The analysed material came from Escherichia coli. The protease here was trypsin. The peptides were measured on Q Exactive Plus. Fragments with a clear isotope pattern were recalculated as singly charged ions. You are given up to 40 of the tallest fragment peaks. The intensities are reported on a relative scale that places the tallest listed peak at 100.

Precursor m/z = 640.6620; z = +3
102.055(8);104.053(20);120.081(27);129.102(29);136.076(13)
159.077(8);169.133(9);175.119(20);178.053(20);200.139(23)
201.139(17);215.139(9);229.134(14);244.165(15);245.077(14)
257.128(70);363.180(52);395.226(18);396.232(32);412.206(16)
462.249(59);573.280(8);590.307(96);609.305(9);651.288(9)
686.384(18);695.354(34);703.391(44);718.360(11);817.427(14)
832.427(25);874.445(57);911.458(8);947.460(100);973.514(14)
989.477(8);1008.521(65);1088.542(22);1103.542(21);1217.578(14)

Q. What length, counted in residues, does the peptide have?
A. Its length is 17 residues.

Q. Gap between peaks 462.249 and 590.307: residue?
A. Gap of 128.058 observed, consistent with residue mass 128.059 for glutamine (Q).

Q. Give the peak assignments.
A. 175.119 (y(1)) | 363.180 (y(3)) | 462.249 (y(4)) | 590.307 (y(5)) | 703.391 (y(6)) | 832.427 (y(7)) | 947.460 (y(8)) | 1103.542 (y(10)) | 686.384 (b(6)) | 817.427 (b(7)) | 874.445 (b(8)) | 973.514 (b(9)) | 1088.542 (b(10)) | 1217.578 (b(11)) | 609.305 (b(11)^2+) | 573.280 (y(5)-17) | 169.133 (a(2)) | 245.077 (DE internal) | 718.360 (PKDVFM internal) | 102.055 (imm. E) | 104.053 (imm. M) | 120.081 (imm. F)

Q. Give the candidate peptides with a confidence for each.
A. VPKDVFMGVDELQVGMR [almost certain, 99%]

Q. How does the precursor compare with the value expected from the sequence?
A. Theoretical m/z 640.6621; mass error -0.2 ppm.